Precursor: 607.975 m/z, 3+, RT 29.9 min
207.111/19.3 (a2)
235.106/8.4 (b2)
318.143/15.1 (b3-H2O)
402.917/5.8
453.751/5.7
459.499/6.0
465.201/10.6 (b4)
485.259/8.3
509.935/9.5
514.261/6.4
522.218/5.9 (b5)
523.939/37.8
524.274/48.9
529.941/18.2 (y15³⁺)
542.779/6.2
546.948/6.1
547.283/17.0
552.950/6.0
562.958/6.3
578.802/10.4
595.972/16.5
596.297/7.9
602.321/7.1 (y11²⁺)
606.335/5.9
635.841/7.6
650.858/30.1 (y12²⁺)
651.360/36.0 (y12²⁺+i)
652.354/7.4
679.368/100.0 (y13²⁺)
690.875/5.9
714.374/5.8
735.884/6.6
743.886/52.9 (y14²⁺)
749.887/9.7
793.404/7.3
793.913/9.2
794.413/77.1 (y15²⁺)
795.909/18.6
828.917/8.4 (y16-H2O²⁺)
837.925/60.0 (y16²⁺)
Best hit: FSTEGPNLVTRCKDALA (very likely, 90%)
Mods: none; Chemical formula: C78H128N22O26S; Monoisotopic mass: 1820.9091 Da; Share of listed intensity explained: 61%; Bonds covered: 6 of 16; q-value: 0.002; Organism: Mus musculus; Stretches of unproven order: N7-A17

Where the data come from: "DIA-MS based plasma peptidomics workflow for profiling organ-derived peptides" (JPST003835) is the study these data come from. The sample originates from Mus musculus. Recorded for this sample: material: plasma; extract: endogenous peptide extract. These are peptides measured without any protease digest. Run on timsTOF HT.